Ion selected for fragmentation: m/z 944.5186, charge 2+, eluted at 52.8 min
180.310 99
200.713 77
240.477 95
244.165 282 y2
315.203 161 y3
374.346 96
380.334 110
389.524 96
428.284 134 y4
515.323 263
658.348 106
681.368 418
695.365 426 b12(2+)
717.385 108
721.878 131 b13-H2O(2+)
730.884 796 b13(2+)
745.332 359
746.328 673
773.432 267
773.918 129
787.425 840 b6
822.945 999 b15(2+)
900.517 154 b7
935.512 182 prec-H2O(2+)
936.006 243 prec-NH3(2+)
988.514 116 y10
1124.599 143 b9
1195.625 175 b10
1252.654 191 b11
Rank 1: RFPVWTISHAGHALAPK [very high]
Molecular formula: C89H134N26O20
Source protein: Lipid droplet-associated hydrolase (LDAH, Q9H6V9)
Neutral mass: 1887.023 Da

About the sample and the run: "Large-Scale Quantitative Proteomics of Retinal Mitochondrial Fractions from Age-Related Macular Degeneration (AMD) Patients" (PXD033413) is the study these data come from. The biological source of the sample is Homo sapiens. Conditions of this sample: material: retinal pigment epithelium, organelle-enriched fraction; clinical group: early AMD (Minnesota Grading System stage 2). Digestion enzyme: trypsin. Data were collected on Orbitrap Fusion Lumos.